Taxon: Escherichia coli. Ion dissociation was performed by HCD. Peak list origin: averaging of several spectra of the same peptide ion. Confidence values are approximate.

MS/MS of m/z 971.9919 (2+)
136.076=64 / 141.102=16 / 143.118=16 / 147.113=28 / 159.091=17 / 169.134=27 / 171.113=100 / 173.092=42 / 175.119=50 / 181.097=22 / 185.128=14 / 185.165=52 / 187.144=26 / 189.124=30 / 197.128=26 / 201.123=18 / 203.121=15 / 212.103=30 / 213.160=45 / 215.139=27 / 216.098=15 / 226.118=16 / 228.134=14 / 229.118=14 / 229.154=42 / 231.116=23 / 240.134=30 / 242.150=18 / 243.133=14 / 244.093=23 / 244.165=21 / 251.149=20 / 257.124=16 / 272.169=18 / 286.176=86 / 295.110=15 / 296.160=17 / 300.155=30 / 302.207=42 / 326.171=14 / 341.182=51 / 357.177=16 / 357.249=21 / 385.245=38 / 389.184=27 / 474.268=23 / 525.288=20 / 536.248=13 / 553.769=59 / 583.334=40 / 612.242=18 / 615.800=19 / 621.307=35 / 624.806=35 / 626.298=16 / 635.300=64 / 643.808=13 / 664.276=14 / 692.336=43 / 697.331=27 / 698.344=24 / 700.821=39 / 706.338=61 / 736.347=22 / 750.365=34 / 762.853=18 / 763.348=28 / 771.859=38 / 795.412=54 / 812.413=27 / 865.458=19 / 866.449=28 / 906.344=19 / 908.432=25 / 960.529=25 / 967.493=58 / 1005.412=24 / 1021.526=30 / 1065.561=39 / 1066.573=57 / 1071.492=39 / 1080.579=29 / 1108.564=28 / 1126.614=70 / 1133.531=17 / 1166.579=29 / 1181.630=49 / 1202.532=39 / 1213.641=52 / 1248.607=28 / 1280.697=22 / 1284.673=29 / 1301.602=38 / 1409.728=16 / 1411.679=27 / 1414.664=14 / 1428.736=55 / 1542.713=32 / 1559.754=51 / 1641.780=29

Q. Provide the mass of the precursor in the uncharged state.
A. The expression (m/z − 1.00728) × 2 evaluates to 1941.969 Da.

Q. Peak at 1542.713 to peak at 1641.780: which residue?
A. The observed gap, 99.067, agrees with the residue mass of valine (V), 99.068.

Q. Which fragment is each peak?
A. 189.124: y2+; 302.207: y3+; 240.134: b3+; 341.182: b4+; 865.458: b9+; 1248.607: b13+; 624.806: b13++; 1411.679: b14+; 706.338: b14++; 1542.713: b15+; 771.859: b15++; 1641.780: b16+; 171.113: y2-H2O+; 615.800: b13-H2O++; 697.331: b14-H2O++; 762.853: b15-H2O++; 763.348: b15-NH3++; 296.160: PTP internal; 525.288: PAKPM internal; 612.242: PMGPND internal; 136.076: imm Y

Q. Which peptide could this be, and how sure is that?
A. {"AAPTPAKPMGPNDYMVIGL": "99%"}

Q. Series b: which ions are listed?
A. b3, b4, b9, b13, b14, b15 and b16.

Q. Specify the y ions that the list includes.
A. y2 and y3.